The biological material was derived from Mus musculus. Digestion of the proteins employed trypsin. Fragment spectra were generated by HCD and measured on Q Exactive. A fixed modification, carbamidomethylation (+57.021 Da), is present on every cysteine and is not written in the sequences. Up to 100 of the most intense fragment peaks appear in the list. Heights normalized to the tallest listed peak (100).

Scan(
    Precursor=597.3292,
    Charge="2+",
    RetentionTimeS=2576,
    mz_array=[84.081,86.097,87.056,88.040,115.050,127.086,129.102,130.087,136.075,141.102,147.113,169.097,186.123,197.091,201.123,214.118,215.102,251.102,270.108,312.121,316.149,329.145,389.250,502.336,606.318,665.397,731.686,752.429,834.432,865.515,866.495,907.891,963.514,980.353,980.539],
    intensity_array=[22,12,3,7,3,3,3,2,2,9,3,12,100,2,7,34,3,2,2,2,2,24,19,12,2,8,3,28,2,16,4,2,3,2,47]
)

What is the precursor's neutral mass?
With 1.00728 as the proton mass, (m/z − 1.00728) × 2 = 1192.644 Da.

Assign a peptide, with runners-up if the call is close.
NVDISYLK[GG]K [99%]

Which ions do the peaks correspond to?
186.123 [a2] | 980.539 [y7] | 214.118 [b2] | 752.429 [y5] | 329.145 [b3] | 84.081 [K-NH3 immonium] | 389.250 [y2] | 865.515 [y6] | 86.097 [L/I immonium] | 502.336 [y3] | 665.397 [y4] | 201.123 [IS internal] | 88.040 [D immonium] | 87.056 [a1] | 147.113 [y1] | 963.514 [y7-NH3] | 129.102 [y1-H2O] | 215.102 [VD internal] | 136.075 [Y immonium] | 197.091 [b2-NH3] | 312.121 [b3-NH3] | 316.149 [DIS internal] | 251.102 [SY internal] | 130.087 [y1-NH3]

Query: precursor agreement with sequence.
m/z calculated: 597.3299. Resulting error: -1.1 ppm.

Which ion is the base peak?
m/z 186.123, ion a2, the first 2 residues (NV), charge 1+, minus CO.

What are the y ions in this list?
y1, y2, y3, y4, y5, y6 and y7.

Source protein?
Cathepsin B (Ctsb, P10605), residues 49 to 57.